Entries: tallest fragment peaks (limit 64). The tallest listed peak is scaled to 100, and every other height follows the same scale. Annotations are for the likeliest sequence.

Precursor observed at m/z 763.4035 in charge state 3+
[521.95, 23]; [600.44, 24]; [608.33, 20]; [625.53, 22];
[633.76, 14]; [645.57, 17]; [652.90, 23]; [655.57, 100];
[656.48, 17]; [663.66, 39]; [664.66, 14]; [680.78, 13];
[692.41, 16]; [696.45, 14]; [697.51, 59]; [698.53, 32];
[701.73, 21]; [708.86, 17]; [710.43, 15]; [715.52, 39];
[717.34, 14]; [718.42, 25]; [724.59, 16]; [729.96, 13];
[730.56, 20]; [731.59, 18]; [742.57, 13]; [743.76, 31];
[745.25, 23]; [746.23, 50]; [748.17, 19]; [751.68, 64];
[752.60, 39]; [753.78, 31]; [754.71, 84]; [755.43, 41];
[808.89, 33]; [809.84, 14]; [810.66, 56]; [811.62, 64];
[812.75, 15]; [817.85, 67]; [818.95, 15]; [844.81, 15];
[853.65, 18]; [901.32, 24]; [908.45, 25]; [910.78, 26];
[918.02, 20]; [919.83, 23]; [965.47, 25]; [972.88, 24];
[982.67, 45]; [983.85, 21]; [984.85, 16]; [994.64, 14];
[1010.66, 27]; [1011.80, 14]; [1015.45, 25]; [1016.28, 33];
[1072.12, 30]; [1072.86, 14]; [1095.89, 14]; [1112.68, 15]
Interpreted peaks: y5 625.53, b5 655.57, b5 13C 656.48, y11++ 663.66, b12++ 718.42, y6 724.59, y14++ 817.85, y7 853.65, b15++ 901.32, y8 982.67, y8 13C 983.85, b17++ 1015.45, y9 1095.89
Ranking:
1. RIEQQPPNETIEEVHEVLK [99%]
Mods: none
Explained intensity: 24%
Bonds covered: 9 of 18
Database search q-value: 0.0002
Source protein: Amine oxidase domain-containing protein (SELMODRAFT_446650, D8ST96)
Protein positions: 392-410
Observed mass: 2287.189 Da

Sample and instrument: This sample is of Selaginella moellendorffii origin. Digestion protease: trypsin. Instrument | Orbitrap Fusion Lumos. Fragment m/z values are accurate only to about 0.5.